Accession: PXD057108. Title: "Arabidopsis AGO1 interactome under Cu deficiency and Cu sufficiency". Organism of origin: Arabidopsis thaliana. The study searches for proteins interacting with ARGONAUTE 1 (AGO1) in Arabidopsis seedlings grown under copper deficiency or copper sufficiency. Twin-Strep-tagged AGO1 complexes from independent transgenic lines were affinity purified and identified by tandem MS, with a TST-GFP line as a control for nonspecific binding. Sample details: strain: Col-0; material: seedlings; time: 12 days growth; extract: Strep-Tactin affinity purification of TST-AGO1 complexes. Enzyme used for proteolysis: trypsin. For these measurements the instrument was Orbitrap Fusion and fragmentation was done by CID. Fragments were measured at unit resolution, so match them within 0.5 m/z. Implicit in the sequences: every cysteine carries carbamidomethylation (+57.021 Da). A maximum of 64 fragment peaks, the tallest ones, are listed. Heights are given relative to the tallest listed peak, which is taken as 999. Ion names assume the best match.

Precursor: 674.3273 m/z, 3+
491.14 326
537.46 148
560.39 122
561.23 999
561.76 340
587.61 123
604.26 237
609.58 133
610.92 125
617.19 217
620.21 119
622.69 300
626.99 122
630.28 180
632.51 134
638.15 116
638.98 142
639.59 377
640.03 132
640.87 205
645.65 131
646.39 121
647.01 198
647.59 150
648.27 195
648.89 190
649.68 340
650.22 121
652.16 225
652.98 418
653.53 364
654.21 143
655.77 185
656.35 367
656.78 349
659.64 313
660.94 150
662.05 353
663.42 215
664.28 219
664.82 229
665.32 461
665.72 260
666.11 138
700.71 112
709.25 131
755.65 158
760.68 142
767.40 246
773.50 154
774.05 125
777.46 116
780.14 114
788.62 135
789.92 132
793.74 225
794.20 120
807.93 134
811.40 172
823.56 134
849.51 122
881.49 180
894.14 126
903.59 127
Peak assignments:
  491.14 y5
  622.69 y11²⁺
  767.40 y7
  604.26 y6
  664.28 b6
  773.50 y14²⁺
  823.56 b14²⁺
  709.25 b12²⁺
  777.46 b7
Leading candidate: AYQISTLSDFQYIDSGGR
How sure: high, 90%
Modified residues: none; Monoisotopic mass: 2019.9538 Da; Precursor mass error: +3.1 ppm; Explained intensity: 14%; Bond coverage: 7 of 17; Measured neutral mass: 2019.960 Da